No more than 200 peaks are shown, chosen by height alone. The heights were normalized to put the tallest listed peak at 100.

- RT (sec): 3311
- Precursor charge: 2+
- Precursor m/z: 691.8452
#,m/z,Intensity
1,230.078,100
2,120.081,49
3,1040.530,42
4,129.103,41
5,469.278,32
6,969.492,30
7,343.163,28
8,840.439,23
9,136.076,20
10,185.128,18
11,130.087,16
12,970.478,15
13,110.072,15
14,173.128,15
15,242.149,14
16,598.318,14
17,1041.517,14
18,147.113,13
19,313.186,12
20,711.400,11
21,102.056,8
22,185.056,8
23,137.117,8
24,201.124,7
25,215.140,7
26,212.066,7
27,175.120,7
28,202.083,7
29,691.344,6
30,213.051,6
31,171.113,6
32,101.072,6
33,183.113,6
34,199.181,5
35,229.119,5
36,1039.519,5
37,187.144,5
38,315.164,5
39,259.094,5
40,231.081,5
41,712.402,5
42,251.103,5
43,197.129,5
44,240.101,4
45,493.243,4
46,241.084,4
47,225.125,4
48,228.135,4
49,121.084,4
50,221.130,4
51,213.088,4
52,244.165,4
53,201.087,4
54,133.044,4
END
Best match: DNLAEELEGVAGR[+10.0083]
Estimated confidence: 99%
Formula: C50[13C]6H93N13[15N]4O23 | Error: +3.3 ppm | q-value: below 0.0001 | From protein: Nestin (NES, P48681) | Protein positions: 82-94
Peaks accounted for:
102.056 → E immonium
171.113 → VA internal
185.128 → y1
201.087 → AE internal
202.083 → a2
212.066 → b2-H2O
213.051 → b2-NH3
225.125 → y2-NH3
228.135 → NL internal
230.078 → b2
231.081 → b2 13C
241.084 → EE-H2O internal
242.149 → y2
259.094 → EE internal
313.186 → y3
315.164 → a3
343.163 → b3
469.278 → y5
598.318 → y6
711.400 → y7
712.402 → y7 13C
840.439 → y8
969.492 → y9
1040.530 → y10

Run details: Recorded for this sample: organism: Homo sapiens; hepatitis C virus; strain: Huh7.5; material: cell lysate streptavidin pull-down; extract: biotinylated proteins, streptavidin enrichment, in-gel trypsin digest. Protease: trypsin. Instrument used: Q Exactive. Fragmentation used: HCD.